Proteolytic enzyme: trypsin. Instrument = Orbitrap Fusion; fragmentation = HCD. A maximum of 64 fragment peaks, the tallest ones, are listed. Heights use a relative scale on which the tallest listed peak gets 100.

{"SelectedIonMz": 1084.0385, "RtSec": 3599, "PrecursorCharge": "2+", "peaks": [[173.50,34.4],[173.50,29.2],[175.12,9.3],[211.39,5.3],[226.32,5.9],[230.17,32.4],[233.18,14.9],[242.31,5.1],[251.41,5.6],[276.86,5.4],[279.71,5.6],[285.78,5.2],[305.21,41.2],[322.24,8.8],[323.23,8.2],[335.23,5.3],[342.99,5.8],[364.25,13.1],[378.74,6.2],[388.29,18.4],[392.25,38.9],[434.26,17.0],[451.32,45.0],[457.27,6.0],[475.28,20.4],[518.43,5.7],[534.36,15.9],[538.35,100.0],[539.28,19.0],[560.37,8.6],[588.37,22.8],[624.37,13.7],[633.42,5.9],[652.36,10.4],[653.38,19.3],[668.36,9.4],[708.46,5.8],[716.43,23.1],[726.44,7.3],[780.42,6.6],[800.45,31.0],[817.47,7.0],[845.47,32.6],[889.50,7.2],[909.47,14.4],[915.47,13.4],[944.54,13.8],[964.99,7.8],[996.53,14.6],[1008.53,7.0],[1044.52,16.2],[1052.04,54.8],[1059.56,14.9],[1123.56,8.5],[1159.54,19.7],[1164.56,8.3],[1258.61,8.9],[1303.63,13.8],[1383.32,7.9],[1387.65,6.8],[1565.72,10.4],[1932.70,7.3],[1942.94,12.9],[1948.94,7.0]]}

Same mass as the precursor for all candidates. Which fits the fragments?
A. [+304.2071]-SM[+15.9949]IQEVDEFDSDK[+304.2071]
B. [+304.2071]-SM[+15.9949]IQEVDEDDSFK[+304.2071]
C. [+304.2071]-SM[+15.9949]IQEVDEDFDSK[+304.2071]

[+304.2071]-SM[+15.9949]IQEVDEDFDSK[+304.2071], listed as C. The counts of b and y ions that match are 14 for A, 14 for B and 16 for C.

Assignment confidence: 0.99
Fragment ions: 451.32: y1 | 538.35: y2 | 653.38: y3 | 800.45: y4 | 915.47: y5 | 1044.52: y6 | 1159.54: y7 | 1258.61: y8 | 1387.65: y9 | 392.25: b1 | 539.28: b2 | 652.36: b3 | 780.42: b4 | 909.47: b5 | 1008.53: b6 | 1123.56: b7 | 475.28: b2-CH4SO | 588.37: b3-CH4SO | 716.43: b4-CH4SO | 845.47: b5-CH4SO | 944.54: b6-CH4SO | 1059.56: b7-CH4SO | 1303.63: b9-CH4SO | 1565.72: b11-CH4SO | 364.25: a1 | 624.37: a3 | 1052.04: prec-CH4SO++ | 305.21: whole tag